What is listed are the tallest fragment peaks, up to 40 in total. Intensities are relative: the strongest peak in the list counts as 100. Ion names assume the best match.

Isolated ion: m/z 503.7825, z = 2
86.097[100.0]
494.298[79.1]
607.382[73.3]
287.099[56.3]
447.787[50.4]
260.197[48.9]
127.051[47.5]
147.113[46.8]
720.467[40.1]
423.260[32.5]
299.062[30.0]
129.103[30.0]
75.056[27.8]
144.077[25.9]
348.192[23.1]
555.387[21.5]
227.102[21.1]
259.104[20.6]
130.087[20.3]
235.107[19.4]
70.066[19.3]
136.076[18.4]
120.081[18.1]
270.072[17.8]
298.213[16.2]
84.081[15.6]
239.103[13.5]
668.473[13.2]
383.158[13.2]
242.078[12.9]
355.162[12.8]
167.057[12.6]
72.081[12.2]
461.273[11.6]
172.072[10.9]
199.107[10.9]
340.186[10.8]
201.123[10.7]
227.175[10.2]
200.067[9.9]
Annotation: [(84.081, "imm(K-NH3)"), (86.097, "imm(L/I)"), (129.103, "y1-H2O"), (130.087, "y1-NH3"), (136.076, "imm(Y)"), (144.077, "a1"), (147.113, "y1"), (172.072, "b1"), (227.175, "int LI"), (235.107, "int AY"), (259.104, "a2"), (260.197, "y2"), (270.072, "b2-NH3"), (287.099, "b2"), (298.213, "int LIA"), (348.192, "int IAY"), (383.158, "b3-NH3"), (423.260, "y3"), (461.273, "int LIAY"), (494.298, "y4"), (607.382, "y5"), (720.467, "y6")]
Interpretation: (cam)-NDLIAYLK
Confidence: medium, 80%

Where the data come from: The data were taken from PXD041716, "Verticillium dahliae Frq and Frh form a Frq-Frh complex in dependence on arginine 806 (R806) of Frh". The sample derives from Verticillium dahliae JR2. Experimental condition: strain: JR2; material: mycelium; medium: simulated xylem medium; time: 2 days; extract: GFP pull-down eluate. enzyme=trypsin. The measurements were made on Q Exactive HF. Charge deconvolution was applied to those fragments whose charge was readable.